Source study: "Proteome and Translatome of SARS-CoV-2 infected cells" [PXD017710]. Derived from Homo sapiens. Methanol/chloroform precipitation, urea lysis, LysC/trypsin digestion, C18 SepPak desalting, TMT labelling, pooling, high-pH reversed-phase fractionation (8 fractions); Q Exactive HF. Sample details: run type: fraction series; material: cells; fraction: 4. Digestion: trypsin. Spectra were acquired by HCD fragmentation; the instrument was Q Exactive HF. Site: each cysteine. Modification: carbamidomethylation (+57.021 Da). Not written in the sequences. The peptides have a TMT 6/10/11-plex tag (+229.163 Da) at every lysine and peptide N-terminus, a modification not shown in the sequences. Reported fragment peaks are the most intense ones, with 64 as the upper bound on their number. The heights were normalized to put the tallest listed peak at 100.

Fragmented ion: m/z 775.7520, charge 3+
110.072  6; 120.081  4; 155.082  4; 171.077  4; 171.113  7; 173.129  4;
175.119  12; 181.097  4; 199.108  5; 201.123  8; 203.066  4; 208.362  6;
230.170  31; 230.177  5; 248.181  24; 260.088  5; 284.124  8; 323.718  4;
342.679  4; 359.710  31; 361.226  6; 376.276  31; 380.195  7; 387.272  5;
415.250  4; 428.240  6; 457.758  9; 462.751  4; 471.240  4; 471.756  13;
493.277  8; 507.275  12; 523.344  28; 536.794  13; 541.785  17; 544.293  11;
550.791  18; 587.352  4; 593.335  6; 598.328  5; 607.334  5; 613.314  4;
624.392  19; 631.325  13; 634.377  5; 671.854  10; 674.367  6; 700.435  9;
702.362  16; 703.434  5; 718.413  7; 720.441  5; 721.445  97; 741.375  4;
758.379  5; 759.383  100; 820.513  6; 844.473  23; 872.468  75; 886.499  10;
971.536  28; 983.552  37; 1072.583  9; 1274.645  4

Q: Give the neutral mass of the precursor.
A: 2324.234 Da; that is (m/z − 1.00728) times 3.

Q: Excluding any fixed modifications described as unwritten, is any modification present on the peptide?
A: No.

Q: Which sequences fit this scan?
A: GQESAGIVTSDGSSVPTFK
Assignment confidence: 99%
Lower-ranked matches: none found

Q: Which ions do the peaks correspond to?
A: imm. F = 120.081, internal GI = 171.113, internal VT-CO = 173.129, internal PT-H2O = 181.097, internal PT = 199.108, internal VT = 201.123, internal SD = 203.066, intact tag = 230.170, internal SDG = 260.088, y4++ = 361.226, y1 = 376.276, b2 = 415.250, y2 = 523.344, b3 = 544.293, b4-H2O = 613.314, y3 = 624.392, b4 = 631.325, a5 = 674.367, b5 = 702.362, y4-H2O = 703.434, y4 = 721.445, b6-H2O = 741.375, b6 = 759.383, y5 = 820.513, a7 = 844.473, b7 = 872.468, b8 = 971.536, b9 = 1072.583, b11 = 1274.645

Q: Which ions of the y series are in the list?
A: y1, y2, y3, y4 and y5.

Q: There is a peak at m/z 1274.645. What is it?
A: You are looking at b11 at m/z 1274.645, which corresponds to the first 11 residues (GQESAGIVTSD), charge 1+.

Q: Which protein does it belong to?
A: Amidophosphoribosyltransferase (PPAT, Q06203), residues 44 to 62.

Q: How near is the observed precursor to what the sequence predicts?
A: m/z calculated: 775.7495. Resulting error: +3.3 ppm.